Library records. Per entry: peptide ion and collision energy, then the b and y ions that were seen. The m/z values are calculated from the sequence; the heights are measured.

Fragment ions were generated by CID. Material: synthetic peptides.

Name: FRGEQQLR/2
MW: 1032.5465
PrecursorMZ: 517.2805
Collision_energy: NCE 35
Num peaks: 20
175.1190 31 y_1
245.6241 9 b_4²⁺
272.6637 9 y_4²⁺
288.2030 10 y_2
304.1768 22 b_2
309.6534 3 b_5²⁺
361.1983 3 b_3
365.6957 1 y_6²⁺
373.6826 3 b_6²⁺
416.2616 9 y_3
430.2247 6 b_7²⁺
443.7463 12 y_7²⁺
490.2408 34 b_4
544.3202 36 y_4
618.2994 12 b_5
673.3628 6 y_5
730.3842 100 y_6
746.3580 34 b_6
859.4421 47 b_7
886.4854 1 y_7

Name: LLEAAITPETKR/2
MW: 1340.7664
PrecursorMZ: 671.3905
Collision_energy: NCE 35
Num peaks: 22
227.1754 7 b_2
356.2180 6 b_3
366.2060 1 y_6²⁺
404.2616 5 y_3
422.7480 1 y_7²⁺
427.2551 7 b_4
458.2665 4 y_8²⁺
493.7851 20 y_9²⁺
498.2922 24 b_5
533.3042 2 y_4
558.3064 49 y_10²⁺
584.3346 2 b_11²⁺
611.3763 12 b_6
614.8484 15 y_11²⁺
630.3569 69 y_5
712.4240 8 b_7
731.4046 100 y_6
844.4887 72 y_7
915.5258 40 y_8
938.5193 1 b_9
986.5629 22 y_9
1115.6055 17 y_10

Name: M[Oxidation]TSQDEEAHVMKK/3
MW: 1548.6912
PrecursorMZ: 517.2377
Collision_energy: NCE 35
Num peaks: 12
249.0903 5 b_2
357.2100 6 y_6²⁺
421.7313 5 y_7²⁺
486.2526 9 y_8²⁺
505.3167 100 y_4
543.7661 6 y_9²⁺
579.2079 2 b_5
607.7953 8 y_10²⁺
642.3755 9 y_5
651.3113 41 y_11²⁺
701.8352 14 y_12²⁺
708.2505 3 b_6

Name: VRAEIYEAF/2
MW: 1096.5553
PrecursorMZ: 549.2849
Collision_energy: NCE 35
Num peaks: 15
166.0863 19 y_1
237.1234 21 y_2
256.1768 1 b_2
366.1660 6 y_3
366.7056 2 b_6²⁺
431.2269 14 b_7²⁺
456.2565 4 b_4
466.7455 100 b_8²⁺
529.2293 15 y_4
569.3406 22 b_5
642.3134 2 y_5
732.4039 19 b_6
842.3931 2 y_7
861.4465 48 b_7
932.4836 75 b_8

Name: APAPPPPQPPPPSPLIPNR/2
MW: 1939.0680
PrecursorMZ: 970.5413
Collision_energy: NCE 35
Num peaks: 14
386.2146 3 y_3
592.8430 2 y_11²⁺
709.4355 2 y_6
753.9250 22 y_14²⁺
756.4039 7 b_8
802.4514 11 y_15²⁺
850.9778 100 y_16²⁺
886.4963 20 y_17²⁺
1087.6259 2 y_10
1184.6786 14 y_11
1409.7899 2 y_13
1506.8428 3 y_14
1554.8679 4 b_16
1603.8955 3 y_15

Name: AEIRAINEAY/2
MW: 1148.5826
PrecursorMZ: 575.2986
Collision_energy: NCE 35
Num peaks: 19
182.0812 18 y_1
201.0870 2 b_2
253.1183 10 y_2
382.1609 3 y_3
384.7218 1 b_7²⁺
449.2431 17 b_8²⁺
470.2722 31 b_4
475.2587 11 y_8²⁺
484.7616 100 b_9²⁺
496.2038 13 y_4
541.3093 4 b_5
609.2878 1 y_5
654.3933 26 b_6
680.3250 3 y_6
768.4363 11 b_7
836.4261 3 y_7
897.4789 18 b_8
949.5101 10 y_8
968.5160 51 b_9

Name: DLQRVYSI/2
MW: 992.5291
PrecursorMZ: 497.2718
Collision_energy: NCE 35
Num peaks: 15
219.1339 51 y_2
229.1183 8 b_2
357.1768 3 b_3
382.1973 26 y_3
383.2163 10 y_6²⁺
388.2085 4 b_6²⁺
431.7245 33 b_7²⁺
439.7584 5 y_7²⁺
481.2657 7 y_4
513.2780 9 b_4
612.3464 36 b_5
637.3668 12 y_5
765.4254 22 y_6
775.4097 100 b_6
862.4418 34 b_7

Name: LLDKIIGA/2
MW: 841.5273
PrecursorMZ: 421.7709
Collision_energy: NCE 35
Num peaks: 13
147.0764 7 y_2
227.1754 34 b_2
260.1605 4 y_3
342.2024 3 b_3
365.2289 1 y_7²⁺
377.2471 4 b_7²⁺
470.2973 3 b_4
501.3395 3 y_5
583.3813 5 b_5
616.3665 100 y_6
696.4655 21 b_6
729.4505 8 y_7
753.4869 4 b_7

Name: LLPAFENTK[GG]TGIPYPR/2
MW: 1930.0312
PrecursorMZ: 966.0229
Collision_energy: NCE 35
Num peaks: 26
272.1717 2 y_2
435.2350 2 y_3
532.2878 100 y_4
542.3337 3 b_5
645.3719 8 y_5
671.3763 2 b_6
702.3933 19 y_6
768.8939 4 y_12²⁺
785.4192 2 b_7
803.4410 21 y_7
804.4125 9 y_13²⁺
852.9388 90 y_14²⁺
886.4669 3 b_8
909.4809 13 y_15²⁺
1045.5789 7 y_8
1128.6047 6 b_9
1146.6266 6 y_9
1229.6525 5 b_10
1260.6696 11 y_10
1286.6740 3 b_11
1389.7122 8 y_11
1399.7579 34 b_12
1536.7805 3 y_12
1607.8176 1 y_13
1659.8740 4 b_14
1704.8704 2 y_14

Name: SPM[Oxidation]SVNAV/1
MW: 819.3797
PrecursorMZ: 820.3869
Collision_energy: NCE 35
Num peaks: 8
332.1275 5 b_3
419.1595 8 b_4
489.2667 2 y_5
518.2279 38 b_5
632.2708 48 b_6
636.3021 12 y_6
703.3079 100 b_7
733.3549 3 y_7

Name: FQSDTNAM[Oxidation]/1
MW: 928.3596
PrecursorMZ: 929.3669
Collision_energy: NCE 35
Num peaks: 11
276.1343 2 b_2
351.1333 6 y_3
363.1663 3 b_3
452.1810 15 y_4
478.1932 10 b_4
567.2079 5 y_5
579.2409 20 b_5
654.2399 54 y_6
693.2839 31 b_6
764.3210 100 b_7
782.2985 3 y_7

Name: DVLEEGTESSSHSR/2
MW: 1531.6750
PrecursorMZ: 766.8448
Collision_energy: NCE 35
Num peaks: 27
262.1510 5 y_2
328.1867 8 b_3
399.2099 12 y_3
457.2293 9 b_4
474.2125 4 y_9²⁺
486.2419 17 y_4
538.7338 8 y_10²⁺
573.2739 21 y_5
586.2719 11 b_5
603.2551 19 y_11²⁺
643.2933 6 b_6
660.3060 100 y_6
679.7889 2 b_13²⁺
709.3313 22 y_13²⁺
744.3410 15 b_7
789.3486 22 y_7
873.3836 8 b_8
890.3962 18 y_8
947.4177 68 y_9
960.4156 4 b_9
1047.4476 1 b_10
1076.4603 45 y_10
1134.4797 2 b_11
1205.5029 21 y_11
1271.5386 8 b_12
1318.5869 6 y_12
1358.5707 5 b_13

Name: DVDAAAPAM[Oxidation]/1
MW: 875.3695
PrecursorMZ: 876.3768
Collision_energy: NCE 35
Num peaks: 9
334.1431 100 y_3
405.1802 23 y_4
472.2038 2 b_5
476.2173 5 y_5
543.2409 18 b_6
547.2545 3 y_6
640.2937 3 b_7
662.2814 5 y_7
711.3308 13 b_8